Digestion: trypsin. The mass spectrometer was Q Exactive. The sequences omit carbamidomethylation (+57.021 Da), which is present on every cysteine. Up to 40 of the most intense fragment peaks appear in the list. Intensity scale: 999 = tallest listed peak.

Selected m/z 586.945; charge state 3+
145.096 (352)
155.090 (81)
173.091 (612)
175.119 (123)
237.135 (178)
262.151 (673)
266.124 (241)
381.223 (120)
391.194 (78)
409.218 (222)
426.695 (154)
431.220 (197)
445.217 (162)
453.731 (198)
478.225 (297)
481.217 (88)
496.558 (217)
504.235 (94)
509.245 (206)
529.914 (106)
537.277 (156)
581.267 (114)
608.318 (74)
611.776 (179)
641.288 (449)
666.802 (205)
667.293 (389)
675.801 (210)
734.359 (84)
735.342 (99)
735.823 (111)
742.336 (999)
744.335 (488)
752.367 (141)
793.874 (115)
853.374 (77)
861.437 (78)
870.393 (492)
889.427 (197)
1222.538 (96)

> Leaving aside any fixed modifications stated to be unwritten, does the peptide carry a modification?
No.

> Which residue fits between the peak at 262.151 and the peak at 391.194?
Here the gap is 129.043, a match for glutamate (E) with its residue mass of 129.043.

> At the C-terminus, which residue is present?
That is arginine (R).

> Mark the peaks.
145.096 a(2) | 173.091 b(2) | 175.119 y(1) | 237.135 internal VH | 262.151 y(2) | 266.124 internal HQ | 381.223 a(4) | 391.194 y(3) | 409.218 b(4) | 426.695 y(7)-H2O++ | 445.217 b(9)++ | 478.225 y(4) | 496.558 y(13)+++ | 504.235 y(8)++ | 509.245 b(10)++ | 537.277 b(5) | 581.267 precursor-NH3+++ | 608.318 b(6) | 611.776 y(11)++ | 641.288 y(5) | 666.802 y(12)-H2O++ | 667.293 y(12)-NH3++ | 675.801 y(12)++ | 734.359 b(8)-H2O | 735.342 b(8)-NH3 | 735.823 y(13)-NH3++ | 742.336 y(6) | 744.335 y(13)++ | 752.367 b(8) | 793.874 y(14)++ | 853.374 y(7)-NH3 | 861.437 a(9) | 870.393 y(7) | 889.427 b(9) | 1222.538 y(11)

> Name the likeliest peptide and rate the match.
{"TAVHQASGHQTYSESR": "99%"}